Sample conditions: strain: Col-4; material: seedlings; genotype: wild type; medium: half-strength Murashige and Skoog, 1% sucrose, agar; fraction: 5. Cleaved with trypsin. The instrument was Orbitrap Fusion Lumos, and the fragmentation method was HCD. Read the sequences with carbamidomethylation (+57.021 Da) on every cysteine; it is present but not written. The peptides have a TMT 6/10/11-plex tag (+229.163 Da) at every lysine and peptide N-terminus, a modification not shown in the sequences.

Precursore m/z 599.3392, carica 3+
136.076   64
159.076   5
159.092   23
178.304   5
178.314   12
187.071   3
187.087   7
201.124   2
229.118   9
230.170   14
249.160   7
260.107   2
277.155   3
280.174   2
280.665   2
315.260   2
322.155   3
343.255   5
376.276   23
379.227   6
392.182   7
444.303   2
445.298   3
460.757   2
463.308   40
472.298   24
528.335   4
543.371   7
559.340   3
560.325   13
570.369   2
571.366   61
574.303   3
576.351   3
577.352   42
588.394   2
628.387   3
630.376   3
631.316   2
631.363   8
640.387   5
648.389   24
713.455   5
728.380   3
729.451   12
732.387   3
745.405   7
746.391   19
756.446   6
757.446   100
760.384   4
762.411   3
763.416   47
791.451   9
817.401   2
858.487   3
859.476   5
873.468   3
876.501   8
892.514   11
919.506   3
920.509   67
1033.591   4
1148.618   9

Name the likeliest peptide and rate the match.
LEVWYIDANSK (firm)

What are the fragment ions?
136.08 Y immonium, 159.08 internal DA-CO, 159.09 W immonium, 187.07 internal DA, 201.12 internal EV-CO, 229.12 internal EV, 230.17 intact tag, 249.16 internal YI-CO, 277.16 internal YI, 280.17 y3-H2O^2+, 280.67 y3-NH3^2+, 315.26 a1, 343.26 b1, 376.28 y1, 392.18 internal YID, 444.30 a2, 445.30 y2-H2O, 463.31 y2, 472.30 b2, 543.37 a3, 559.34 y3-H2O, 560.33 y3-NH3, 571.37 b3, 577.35 y3, 630.38 y4-H2O, 631.36 y4-NH3, 648.39 y4, 729.45 a4, 745.41 y5-H2O, 746.39 y5-NH3, 757.45 b4, 763.42 y5, 858.49 y6-H2O, 859.48 y6-NH3, 876.50 y6, 892.51 a5, 920.51 b5, 1033.59 b6, 1148.62 b7